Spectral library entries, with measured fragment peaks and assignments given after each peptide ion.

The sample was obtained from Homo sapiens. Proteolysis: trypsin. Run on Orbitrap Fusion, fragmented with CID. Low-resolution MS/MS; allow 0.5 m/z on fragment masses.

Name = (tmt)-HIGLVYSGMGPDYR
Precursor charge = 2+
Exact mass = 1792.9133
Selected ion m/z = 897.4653
               M/Z  RelativeIntensity         assignment
           1637.74                  3
           1636.76                  6
           1635.71                  6
           1619.79                  3                b13
           1618.80                  1
           1564.76                  5
           1456.93                100                b12
           1456.20                  1
           1455.49                  3
           1438.65                  2            b12-H2O
           1428.77                  3
           1427.70                 22                y13
           1314.81                 44                y12
           1257.59                  4                y11
           1244.71                  6                b10
           1214.54                  1
           1187.70                  9                 b9
           1159.81                  3
           1145.52                  1        y10 isotope
           1144.59                 14                y10
           1091.93                  2
           1056.57                  4                 b8
           1045.45                 16                 y9
            999.54                  5                 b7
            981.55                  2             b7-H2O
            912.52                  8                 b6
            888.58                 10        prec-H2O 2+
            883.86                  1
            883.05                  2
            882.32                  7                 y8
            879.58                  2
            869.81                  2
            868.63                  1
            867.60                  3
            865.57                  3
            848.38                  1
            840.50                  1
            822.10                  1
            819.22                  2
            818.35                  2
            810.38                  3             b13 2+
            796.16                  1         y7 isotope
            795.32                  5                 y7
            749.53                 14                 b5
            748.83                  1
            728.71                  2
            721.58                  2
            720.02                  1
            650.42                 16                 b4
            622.37                  4                 a4
            607.29                  3                 y5
            587.06                  2
            550.41                  1
            537.27                  6                 b3
            519.79                  1
            480.23                 11                 b2
            452.34                  2                 a2
            436.08                  1
            367.17                 13                 b1
            366.13                  1
            339.97                  1
            339.19                  6
            338.18                 44                 y2
            321.15                  2
//
Assignment confidence: confident

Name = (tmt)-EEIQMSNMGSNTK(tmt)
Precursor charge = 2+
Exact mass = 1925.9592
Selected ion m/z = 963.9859
               M/Z  RelativeIntensity         assignment
           1771.66                 14
           1770.94                 19
           1769.74                 75
           1768.90                 49
           1753.48                 12
           1697.98                 13
           1680.11                 20
           1645.84                 12
           1570.04                 25        y12 isotope
           1568.87                 28                y12
           1551.69                 26                b12
           1550.77                 22            y12-H2O
           1456.61                 15
           1439.73                 60                y11
           1326.67                 74                y10
           1309.82                 19
           1293.52                 25
           1249.56                 36                 b9
           1200.83                 14
           1199.35                 20
           1198.72                 57                 y9
           1192.71                 59                 b8
           1190.96                 20
           1180.56                 12             y9-H2O
           1163.75                 15
           1137.53                 13
           1102.04                 39
           1097.34                 61
           1067.49                 62                 y8
           1061.64                 64                 b7
           1049.52                 19             y8-H2O
           1043.98                 23
            991.38                 22
            980.35                 20                 y7
            947.59                 37
            946.66                 40
            945.37                 36
            941.71                 40
            933.25                 23
            930.91                 25
            925.35                 21
            922.72                 33
            921.26                 12
            910.72                 17
            904.50                 14
            896.66                 18
            895.03                 53
            890.13                 17
            885.37                 13
            866.59                 34                 y6
            860.37                 63                 b5
            735.36                 57                 y5
            729.92                 12
            729.16                 32                 b4
            720.71                 16             y11 2+
            701.61                 21
            678.38                 64                 y4
            618.40                 17
            601.34                100                 b3
            574.00                 13
            573.32                 32                 a3
            488.17                 82                 b2
            477.18                 17                 y2
            331.23                 17                 a1
//
Assignment confidence: confident

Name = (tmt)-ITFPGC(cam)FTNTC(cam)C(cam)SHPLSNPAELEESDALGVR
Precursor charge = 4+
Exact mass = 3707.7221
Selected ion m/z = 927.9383
               M/Z  RelativeIntensity         assignment
           1497.67                  7
           1434.07                  4
           1432.98                 12
           1368.59                 30
           1367.67                  6
           1311.96                 61
           1247.92                  8
           1247.08                 10
           1182.18                  4
           1181.52                  5
           1179.63                 90
           1173.73                  5
           1163.73                 50
           1162.87                 52             b18 2+
           1154.77                  4
           1153.88                  7
           1146.76                 44
           1146.08                 13
           1140.69                  7
           1128.62                  5
           1127.58                 75
           1121.63                 13
           1106.34                 11
           1091.46                  4
           1089.80                100
           1088.49                  6                y10
           1084.02                 17
           1083.20                  4
           1070.38                  4
           1066.14                 20
           1063.39                  8
           1062.57                 10
           1061.93                  5             b16 2+
           1060.24                  9
           1027.73                 17
           1021.65                 10
            998.75                 20
            992.92                  9
            976.45                  7         y9 isotope
            975.51                 13                 y9
            957.40                 13   b14 2+ or y9-H2O
            956.07                 13
            955.24                 16
            950.04                  7
            912.61                 23
            910.73                  4
            908.65                  4
            906.69                  9
            901.34                  4
            875.23                 16
            874.61                 19
            869.09                 19
            847.52                  6         y8 isotope
            846.46                 24                 y8
            831.92                 11
            718.48                  8         y7 isotope
            717.42                 20                 y7
            684.99                  5
            631.44                  5         y6 isotope
            630.41                 14                 y6
            591.65                  5
            515.34                  4                 y5
            444.20                  8           y4 or b2
            331.29                 14                 y3
//
Assignment confidence: confident

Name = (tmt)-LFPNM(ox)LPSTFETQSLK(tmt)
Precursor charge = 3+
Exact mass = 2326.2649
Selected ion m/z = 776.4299
               M/Z  RelativeIntensity         assignment
           1522.98                  8                b11
           1393.83                  9                b10
           1246.71                  8                 b9
           1205.70                  6
           1122.62                  7
           1091.36                  7
           1039.71                  9
            991.75                  6
            985.37                  7
            976.58                 11             b15 2+
            970.49                 10
            967.63                100         b15-H2O 2+
            962.86                  8         b6 isotope
            961.68                 46                 b6
            958.87                  8
            934.46                 12                 y6
            920.12                 62
            912.79                  9
            911.56                 34
            910.86                 31
            901.94                  8
            876.65                 24             b13 2+
            867.51                 14         b13-H2O 2+
            862.49                 11
            849.43                  7         b5 isotope
            848.43                 13                 b5
            842.36                  9
            813.79                  7
            812.60                 17             b12 2+
            805.56                 14                 y5
            803.28                 10
            792.04                  9
            769.15                  6
            767.44                 14
            764.79                 60
            763.52                  8
            762.44                 16
            761.50                 26
            760.27                 14
            758.88                 12
            758.05                 12
            754.40                 17
            751.76                  8
            749.71                  6
            744.43                 10
            728.10                  7
            719.68                 15
            704.45                 15                 y4
            701.43                  8                 b4
            697.32                  7             b10 2+
            688.43                 22         b10-H2O 2+
            686.40                  6             y4-H2O
            683.97                 25             y10 2+
            674.48                 13
            605.98                  7
            603.29                  7
            576.50                 35                 y3
            561.92                 13
            529.80                  6
            527.02                  9
            490.50                 17
            489.42                 47                 y2
            376.21                 67                 y1
            343.19                  7                 b1
//
Assignment confidence: confident

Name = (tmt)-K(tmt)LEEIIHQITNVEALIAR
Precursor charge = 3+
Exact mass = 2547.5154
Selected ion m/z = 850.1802
               M/Z  RelativeIntensity         assignment
           1365.90                 19        y12 isotope
           1364.86                 26                y12
           1228.68                 40        y11 isotope
           1227.69                 41                y11
           1211.62                  8
           1210.63                 12
           1197.36                 16
           1196.27                 32
           1188.57                 13
           1187.75                 11             b17 2+
           1185.89                 30         b6 isotope
           1184.83                 66                 b6
           1152.64                 17             b16 2+
           1101.63                  8
           1100.69                 38        y10 isotope
           1099.65                 80                y10
           1096.00                 25             b15 2+
           1072.67                 11         b5 isotope
           1071.70                 27                 b5
           1039.42                 26             b14 2+
           1014.08                  7
           1003.87                 29             b13 2+
            987.75                 37         y9 isotope
            986.56                 79                 y9
            959.33                  7
            958.54                 18                 b4
            939.39                 38             b12 2+
            889.66                 21             b11 2+
            886.45                 13         y8 isotope
            885.53                 25                 y8
            881.11                  7
            844.74                 24
            841.12                  7
            838.28                  9
            835.52                 10
            832.43                 10             b10 2+
            830.32                  8         b3 isotope
            829.49                 13                 b3
            823.63                 20         b10-H2O 2+
            782.75                 53
            781.87                 36              b9 2+
            771.40                  9                 y7
            726.12                 78
            725.38                 73              b8 2+
            711.78                 13
            693.33                 18             b14 3+
            683.45                 40
            682.70                 16
            673.44                  7         y6 isotope
            672.29                 20                 y6
            670.09                 44
            661.91                 71              b7 2+
            661.18                 35
            647.61                 29
            605.70                 10
            593.12                100              b6 2+
            543.29                 20                 y5
            536.87                 24
            536.21                 34
            522.40                 10
            505.16                  9
            479.90                 38              b4 2+
            465.89                 10
            415.20                 11              b3 2+
//
Assignment confidence: confident